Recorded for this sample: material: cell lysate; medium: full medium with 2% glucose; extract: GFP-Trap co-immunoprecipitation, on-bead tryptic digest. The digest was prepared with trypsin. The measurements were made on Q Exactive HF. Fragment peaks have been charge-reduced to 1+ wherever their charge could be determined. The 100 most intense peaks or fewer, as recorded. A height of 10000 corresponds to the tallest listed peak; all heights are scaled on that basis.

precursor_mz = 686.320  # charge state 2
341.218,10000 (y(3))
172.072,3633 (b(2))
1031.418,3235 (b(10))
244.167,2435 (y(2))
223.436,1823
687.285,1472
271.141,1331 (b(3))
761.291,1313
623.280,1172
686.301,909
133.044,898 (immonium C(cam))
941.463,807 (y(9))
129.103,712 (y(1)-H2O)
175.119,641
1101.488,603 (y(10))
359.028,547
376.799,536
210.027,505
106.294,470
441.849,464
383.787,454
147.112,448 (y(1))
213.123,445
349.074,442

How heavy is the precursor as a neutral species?
Neutral mass = 2 × (m/z − 1.00728) = 1370.625 Da.

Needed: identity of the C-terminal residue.
Lysine [K].

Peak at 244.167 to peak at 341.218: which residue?
That is a gap of 97.051, so it matches proline (P) (residue mass 97.053).

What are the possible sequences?
GNVC[+57.0215]GDAKNDPPK - 0.99

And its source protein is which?
Elongation factor 1-alpha (TEF1, P02994, Saccharomyces cerevisiae), residues 321 to 333.